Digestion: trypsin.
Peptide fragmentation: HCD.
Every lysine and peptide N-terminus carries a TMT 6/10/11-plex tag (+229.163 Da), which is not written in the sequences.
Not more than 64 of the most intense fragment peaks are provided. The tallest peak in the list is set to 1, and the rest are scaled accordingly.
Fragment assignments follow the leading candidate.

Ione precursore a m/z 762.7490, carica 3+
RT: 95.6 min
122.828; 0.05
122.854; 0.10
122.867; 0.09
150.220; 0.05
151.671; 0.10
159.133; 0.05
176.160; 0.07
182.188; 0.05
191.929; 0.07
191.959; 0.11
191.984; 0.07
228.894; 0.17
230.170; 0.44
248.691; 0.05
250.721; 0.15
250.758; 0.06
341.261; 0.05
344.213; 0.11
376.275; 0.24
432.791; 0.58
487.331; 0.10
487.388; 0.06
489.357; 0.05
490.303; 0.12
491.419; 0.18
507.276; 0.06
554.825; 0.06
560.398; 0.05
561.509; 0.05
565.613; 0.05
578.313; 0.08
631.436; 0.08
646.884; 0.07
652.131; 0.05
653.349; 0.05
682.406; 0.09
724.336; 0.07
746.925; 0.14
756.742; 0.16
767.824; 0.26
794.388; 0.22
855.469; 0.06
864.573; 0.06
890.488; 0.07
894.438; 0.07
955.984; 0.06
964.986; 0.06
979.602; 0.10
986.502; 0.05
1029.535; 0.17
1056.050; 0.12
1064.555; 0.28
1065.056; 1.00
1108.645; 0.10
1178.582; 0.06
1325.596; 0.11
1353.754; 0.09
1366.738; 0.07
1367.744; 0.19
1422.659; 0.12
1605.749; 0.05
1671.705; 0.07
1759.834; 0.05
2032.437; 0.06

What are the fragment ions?
432.791 [y3^2], 230.170 [intact tag], 376.275 [y1], 794.388 [b5], 756.742 [parent-18^3], 746.925 [y9^2], 490.303 [y4^2], 1422.659 [b11], 344.213 [b1], 1108.645 [y5], 979.602 [y4], 682.406 [y8^2], 578.313 [b3], 890.488 [y12^2], 646.884 [y7^2], 864.573 [y3], 554.825 [y5^2], 955.984 [b13^2], 507.276 [b2], 1178.582 [b9]

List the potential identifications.
NYATDEAAIEDMKK
Confidence in the match: 99%

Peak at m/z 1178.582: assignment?
m/z 1178.582 is labelled b9, which refers to the first 9 residues (NYATDEAAI), charge 1+.

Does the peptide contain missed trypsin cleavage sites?
1, C-terminal to K13.

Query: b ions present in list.
b1, b2, b3, b5, b9, b11 and b13.

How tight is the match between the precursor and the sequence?
The error is +3.1 ppm relative to the theoretical m/z of 762.7467.